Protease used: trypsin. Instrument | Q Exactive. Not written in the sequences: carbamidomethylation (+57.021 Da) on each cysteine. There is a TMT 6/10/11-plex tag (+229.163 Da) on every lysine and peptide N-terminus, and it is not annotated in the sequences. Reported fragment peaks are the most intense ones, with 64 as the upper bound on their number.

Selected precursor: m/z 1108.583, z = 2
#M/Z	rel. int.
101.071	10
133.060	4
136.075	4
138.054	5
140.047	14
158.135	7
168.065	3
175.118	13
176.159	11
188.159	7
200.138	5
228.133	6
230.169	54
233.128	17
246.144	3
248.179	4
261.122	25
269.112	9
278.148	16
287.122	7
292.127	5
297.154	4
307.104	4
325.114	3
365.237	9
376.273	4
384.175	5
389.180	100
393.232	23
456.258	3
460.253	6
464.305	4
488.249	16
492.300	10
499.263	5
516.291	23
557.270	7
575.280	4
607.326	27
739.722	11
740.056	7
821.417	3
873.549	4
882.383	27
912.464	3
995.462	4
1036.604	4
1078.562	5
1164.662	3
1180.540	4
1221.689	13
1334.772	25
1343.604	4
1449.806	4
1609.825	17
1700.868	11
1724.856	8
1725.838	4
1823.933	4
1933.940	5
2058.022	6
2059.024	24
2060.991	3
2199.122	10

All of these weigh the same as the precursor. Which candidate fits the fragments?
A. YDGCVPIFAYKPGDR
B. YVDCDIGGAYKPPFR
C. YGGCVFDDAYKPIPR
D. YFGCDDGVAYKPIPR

The answer is B, YVDCDIGGAYKPPFR.

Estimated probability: 0.99
Interpreted peaks: [(136.08, "immonium Y"), (175.12, "y1"), (228.13, "int(IGG)"), (230.17, "whole tag"), (292.13, "int(GAY)"), (365.24, "a1"), (393.23, "b1"), (464.31, "a2"), (492.30, "b2"), (499.26, "y4-NH3"), (516.29, "y4"), (607.33, "b3"), (873.55, "y5"), (882.38, "b5"), (912.46, "y14++"), (995.46, "b6"), (1036.60, "y6"), (1164.66, "y8"), (1180.54, "b9"), (1221.69, "y9"), (1334.77, "y10"), (1343.60, "b10"), (1449.81, "y11"), (1609.83, "y12"), (1700.87, "b11"), (1724.86, "y13"), (1823.93, "y14")]